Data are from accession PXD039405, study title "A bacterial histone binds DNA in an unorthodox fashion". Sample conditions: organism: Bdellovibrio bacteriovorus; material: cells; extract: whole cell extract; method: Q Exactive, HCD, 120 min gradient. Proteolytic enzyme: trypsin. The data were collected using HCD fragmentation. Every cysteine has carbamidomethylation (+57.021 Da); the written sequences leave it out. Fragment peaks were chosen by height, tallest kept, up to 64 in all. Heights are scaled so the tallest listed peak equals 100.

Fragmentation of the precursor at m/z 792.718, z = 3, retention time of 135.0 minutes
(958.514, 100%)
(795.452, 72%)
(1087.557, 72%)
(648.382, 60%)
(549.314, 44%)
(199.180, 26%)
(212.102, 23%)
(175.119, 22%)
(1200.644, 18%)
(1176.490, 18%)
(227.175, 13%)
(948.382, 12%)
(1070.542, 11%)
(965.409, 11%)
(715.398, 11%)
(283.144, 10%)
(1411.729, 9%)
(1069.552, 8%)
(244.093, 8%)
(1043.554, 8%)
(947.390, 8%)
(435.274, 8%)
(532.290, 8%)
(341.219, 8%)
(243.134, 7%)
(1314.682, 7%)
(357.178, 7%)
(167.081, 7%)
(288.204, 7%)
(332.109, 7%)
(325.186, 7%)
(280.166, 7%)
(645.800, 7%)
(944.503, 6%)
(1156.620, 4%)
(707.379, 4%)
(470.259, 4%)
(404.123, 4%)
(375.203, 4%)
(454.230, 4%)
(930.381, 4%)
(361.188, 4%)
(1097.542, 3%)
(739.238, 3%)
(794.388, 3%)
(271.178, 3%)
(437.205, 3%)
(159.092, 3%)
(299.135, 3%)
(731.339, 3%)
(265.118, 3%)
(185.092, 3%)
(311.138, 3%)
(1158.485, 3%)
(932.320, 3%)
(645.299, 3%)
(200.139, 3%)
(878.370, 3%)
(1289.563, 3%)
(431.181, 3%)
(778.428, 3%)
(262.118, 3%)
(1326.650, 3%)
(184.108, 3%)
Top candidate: ILNECTM[Oxidation]SPNIEYFVNFIR (prob. 99%)
Modified residues: oxidation on M7 | Theoretical neutral mass: 2375.1290 Da | Backbone bonds with an ion: 16 of 18 | Order taken from the database: C5-T6
Labelled peaks: 958.51 -> y7, 795.45 -> y6, 1087.56 -> y8, 648.38 -> y5, 549.31 -> y4, 199.18 -> a2, 212.10 -> internal-PN, 175.12 -> y1, 1200.64 -> y9, 1176.49 -> b10, 227.18 -> b2, 948.38 -> b8-NH3, 1070.54 -> y8-NH3, 965.41 -> b8, 283.14 -> internal-YF-CO, 1411.73 -> y11, 1069.55 -> y8-H2O, 244.09 -> internal-NE, 947.39 -> b8-H2O, 435.27 -> y3, 532.29 -> y4-NH3, 341.22 -> b3, 243.13 -> internal-IE, 1314.68 -> y10, 357.18 -> internal-LNE, 167.08 -> internal-SP-H2O, 288.20 -> y2, 325.19 -> internal-PNI, 470.26 -> b4, 404.12 -> internal-NEC, 375.20 -> internal-NFI, 454.23 -> internal-PNIE, 361.19 -> internal-FVN, 271.18 -> y2-NH3, 299.14 -> internal-SPN, 731.34 -> b6, 185.09 -> internal-SP, 311.14 -> internal-YF, 1158.49 -> b10-H2O, 878.37 -> b7, 778.43 -> y6-NH3, 262.12 -> internal-NF, 184.11 -> internal-PN-CO